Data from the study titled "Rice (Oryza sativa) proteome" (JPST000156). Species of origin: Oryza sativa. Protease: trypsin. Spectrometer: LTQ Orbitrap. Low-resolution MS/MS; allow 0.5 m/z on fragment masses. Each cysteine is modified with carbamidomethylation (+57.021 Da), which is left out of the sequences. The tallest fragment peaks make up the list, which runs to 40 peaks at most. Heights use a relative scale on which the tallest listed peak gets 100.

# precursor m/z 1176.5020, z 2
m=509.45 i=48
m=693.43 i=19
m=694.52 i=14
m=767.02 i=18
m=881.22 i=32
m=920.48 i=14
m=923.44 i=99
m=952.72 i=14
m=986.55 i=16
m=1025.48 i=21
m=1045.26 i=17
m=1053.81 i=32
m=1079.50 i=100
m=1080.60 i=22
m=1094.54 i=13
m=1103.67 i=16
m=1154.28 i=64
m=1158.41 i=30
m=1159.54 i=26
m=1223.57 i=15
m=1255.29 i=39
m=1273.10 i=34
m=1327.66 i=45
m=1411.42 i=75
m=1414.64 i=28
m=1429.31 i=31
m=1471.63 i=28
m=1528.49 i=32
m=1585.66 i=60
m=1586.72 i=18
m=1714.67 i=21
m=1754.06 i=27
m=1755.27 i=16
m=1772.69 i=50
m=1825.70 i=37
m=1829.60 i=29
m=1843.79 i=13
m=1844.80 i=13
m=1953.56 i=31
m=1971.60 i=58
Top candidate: DMFEDEGGGSFTGVDDLAGAFSK (prob. 99%)
PTMs: none; Molecular formula: C101H146N24O39S; Theoretical neutral mass: 2350.9900 Da; Error: -0.2 ppm; Cleavages seen: 14 of 22; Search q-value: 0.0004
Labelled peaks: {"509.45": "y5", "693.43": "y7", "923.44": "y9", "1079.50": "y11", "1327.66": "y13", "1414.64": "y14", "1471.63": "y15", "1528.49": "y16", "1585.66": "y17", "1714.67": "y18", "1829.60": "y19", "1053.81": "y21 2+", "767.02": "b6", "881.22": "b8", "1025.48": "b10", "1429.31": "b14", "1772.69": "b17", "1843.79": "b18", "1971.60": "b20", "920.48": "b9-H2O", "1154.28": "b11-H2O", "1255.29": "b12-H2O", "1411.42": "b14-H2O", "1825.70": "b18-H2O", "1080.60": "y11 isotope", "1586.72": "y17 isotope", "1844.80": "b18 isotope"}